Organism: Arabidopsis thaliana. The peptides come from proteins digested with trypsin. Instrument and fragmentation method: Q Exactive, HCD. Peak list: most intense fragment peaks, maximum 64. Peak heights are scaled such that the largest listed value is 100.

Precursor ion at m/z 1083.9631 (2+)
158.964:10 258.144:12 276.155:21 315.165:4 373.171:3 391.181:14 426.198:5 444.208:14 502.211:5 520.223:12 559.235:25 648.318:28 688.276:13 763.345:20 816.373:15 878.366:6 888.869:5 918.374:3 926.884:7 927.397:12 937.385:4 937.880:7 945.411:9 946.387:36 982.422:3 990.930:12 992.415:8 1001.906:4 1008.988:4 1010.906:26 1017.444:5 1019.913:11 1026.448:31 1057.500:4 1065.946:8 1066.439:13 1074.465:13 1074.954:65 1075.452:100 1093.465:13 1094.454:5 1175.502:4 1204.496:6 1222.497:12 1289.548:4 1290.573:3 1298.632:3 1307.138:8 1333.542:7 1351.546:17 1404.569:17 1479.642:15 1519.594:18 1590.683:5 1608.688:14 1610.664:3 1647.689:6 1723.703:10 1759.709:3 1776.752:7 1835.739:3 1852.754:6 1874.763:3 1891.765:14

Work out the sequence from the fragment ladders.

A neutral mass of 2165.912 Da follows from the precursor at m/z 1083.9631 with charge 2+.

y ladder from the C-terminus, baseline water + proton = 19.018:
y2 276.155: +257.137 = tentatively E + K, or R + T, order unknown
y3 391.181: +115.026 = D
y4 520.223: +129.042 = E
y5 648.318: +128.095 = K
y6 763.345: +115.027 = D
y7 878.366: +115.021 = D
y8 992.415: +114.049 = N
y9 1093.465: +101.050 = T
y10 1222.497: +129.032 = E
y11 1351.546: +129.049 = E
y12 1479.642: +128.096 = K
y13 1608.688: +129.046 = E
y14 1723.703: +115.015 = D
y15 1852.754: +129.051 = E
From the end of the y ladder to the whole peptide (MH+): 314.16 = tentatively K + W, order unknown

Reading the b ions from the N-terminus, with a proton (1.007) as the start:
b(n) 315.165: +314.158 = tentatively K + W, or Q + W, order unknown
b(n) 444.208: +129.043 = E
b(n) 559.235: +115.027 = D
b(n) 688.276: +129.041 = E
b(n) 816.373: +128.097 = K
b(n) 945.411: +129.038 = E
b(n) 1074.465: +129.054 = E
b(n) 1175.502: +101.037 = T
b(n) 1289.548: +114.046 = N
b(n) 1404.569: +115.021 = D
b(n) 1519.594: +115.025 = D
b(n) 1647.689: +128.095 = K
b(n) 1891.765: +244.076 = tentatively D + E, or M(+15.99) + P, order unknown
MH+ - H2O - last b ion: 257.14 = tentatively E + K, or R + T, order unknown

Sequence with mass gaps: <gap 314.158>EDEKEETNDDKED<gap 257.137>.

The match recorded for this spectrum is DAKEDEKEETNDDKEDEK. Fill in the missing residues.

DAK weighs 314.159, for the gap of 314.158.
EK weighs 257.138, for the gap of 257.137.
The whole peptide comes to 2165.908 Da, against 2165.912 measured.

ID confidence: 99%
Interpreted peaks: precursor-NH3^2 at 1075.452, precursor-H2O^2 at 1074.954, b16^2 at 946.387, y17^2 at 1026.448, y5 at 648.318, b17^2 at 1010.906, b5 at 559.235, y2 at 276.155, y6 at 763.345, b13 at 1519.594, b12 at 1404.569, y11 at 1351.546, y12 at 1479.642, b7 at 816.373, y3 at 391.181, b4 at 444.208, b16 at 1891.765, y13 at 1608.688, b6 at 688.276, y9 at 1093.465, b9 at 1074.465, y4 at 520.223, b8-H2O at 927.397, y10 at 1222.497, y2-H2O at 258.144, y16^2 at 990.930, y14 at 1723.703, b8 at 945.411, y8 at 992.415, y11-H2O at 1333.542, b16-NH3^2 at 937.880, y15^2 at 926.884, b15 at 1776.752, b14 at 1647.689, y10-H2O at 1204.496, y15 at 1852.754, y7 at 878.366, b15^2 at 888.869, b4-H2O at 426.198, y13-H2O at 1590.683, y4-H2O at 502.211, y17-H2O^2 at 1017.444, b17-H2O^2 at 1001.906, b3 at 315.165, b10 at 1175.502, b16-H2O^2 at 937.385, b11 at 1289.548, y15-NH3^2 at 918.374, y3-H2O at 373.171, y16-NH3^2 at 982.422, y15-NH3 at 1835.739, b15-NH3 at 1759.709